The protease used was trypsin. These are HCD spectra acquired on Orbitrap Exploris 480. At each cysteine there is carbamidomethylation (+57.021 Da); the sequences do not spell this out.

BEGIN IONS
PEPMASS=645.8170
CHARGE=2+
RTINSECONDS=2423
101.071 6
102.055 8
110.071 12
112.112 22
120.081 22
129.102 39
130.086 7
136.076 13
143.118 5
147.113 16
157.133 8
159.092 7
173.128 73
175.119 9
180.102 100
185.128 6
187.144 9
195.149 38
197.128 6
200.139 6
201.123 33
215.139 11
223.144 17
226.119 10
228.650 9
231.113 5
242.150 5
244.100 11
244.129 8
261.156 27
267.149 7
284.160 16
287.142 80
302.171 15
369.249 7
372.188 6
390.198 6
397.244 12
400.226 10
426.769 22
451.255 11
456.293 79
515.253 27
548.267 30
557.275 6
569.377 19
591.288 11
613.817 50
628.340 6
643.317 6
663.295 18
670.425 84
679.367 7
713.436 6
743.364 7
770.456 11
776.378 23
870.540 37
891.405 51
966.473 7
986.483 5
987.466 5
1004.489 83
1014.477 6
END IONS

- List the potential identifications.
  [Delta:H(2)C(2)]-IM[Oxidation]IDLDGTENK (85%)

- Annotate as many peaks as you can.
  - imm(E), 102.06
- a1, 112.11
- y1-H2O, 129.10
- y1-NH3, 130.09
- y1, 147.11
- b2-CH4SO, 223.14
- y2-NH3, 244.13
- y2, 261.16
- b2, 287.14
- y3-H2O, 372.19
- y3, 390.20
- b3, 400.23
- b4-CH4SO, 451.26
- b4, 515.25
- y5, 548.27
- prec-CH4SO^2, 613.82
- b5, 628.34
- y6, 663.30
- b6-CH4SO, 679.37
- b6, 743.36
- y7, 776.38
- y8, 891.41
- b9-CH4SO, 966.47
- y9-H2O, 986.48
- y9-NH3, 987.47
- y9, 1004.49

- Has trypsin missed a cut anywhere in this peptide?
  No, none.

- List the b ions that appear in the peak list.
  b2, b3, b4, b5 and b6.

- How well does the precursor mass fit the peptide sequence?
  The mass error is +1.6 ppm, as the calculated m/z is 645.8159.

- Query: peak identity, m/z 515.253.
  m/z 515.253 represents b4, namely the first 4 residues (IMID), charge 1+.